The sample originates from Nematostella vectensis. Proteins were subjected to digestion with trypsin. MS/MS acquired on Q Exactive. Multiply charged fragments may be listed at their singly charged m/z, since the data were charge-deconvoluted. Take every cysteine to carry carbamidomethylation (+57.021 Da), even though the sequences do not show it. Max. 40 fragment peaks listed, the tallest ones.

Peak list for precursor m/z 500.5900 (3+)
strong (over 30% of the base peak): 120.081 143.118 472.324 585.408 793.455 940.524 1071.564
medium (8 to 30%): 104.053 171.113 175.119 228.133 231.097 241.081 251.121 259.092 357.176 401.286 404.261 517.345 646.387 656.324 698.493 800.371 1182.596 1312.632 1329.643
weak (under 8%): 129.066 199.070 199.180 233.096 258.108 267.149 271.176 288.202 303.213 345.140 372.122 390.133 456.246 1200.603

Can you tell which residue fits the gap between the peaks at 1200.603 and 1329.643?
The gap amounts to 129.040; the matching residue is glutamate (E) at residue mass 129.043.

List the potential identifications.
GIEEMFFELTKR
Confidence in the match: 99%
Alternatives: none in contention

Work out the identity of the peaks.
175.119,y1
303.213,y2
404.261,y3
517.345,y4
646.387,y5
793.455,y6
940.524,y7
1071.564,y8
1200.603,y9
1329.643,y10
171.113,b2
1182.596,y9-H2O
1312.632,y10-NH3
656.324,y10-H2O²⁺
143.118,a2
231.097,int EE-CO
241.081,int EE-H2O
259.092,int EE
372.122,int EEM-H2O
390.133,int EEM
104.053,M immonium
120.081,F immonium

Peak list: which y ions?
y1, y2, y3, y4, y5, y6, y7, y8, y9 and y10.

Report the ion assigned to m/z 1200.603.
m/z 1200.603 is y9: the last 9 residues (EMFFELTKR), charge 1+.

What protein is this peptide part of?
Ras-related protein Rab-21 (NEMVEDRAFT_v1g172228, A7SMT0), residues 158 to 169.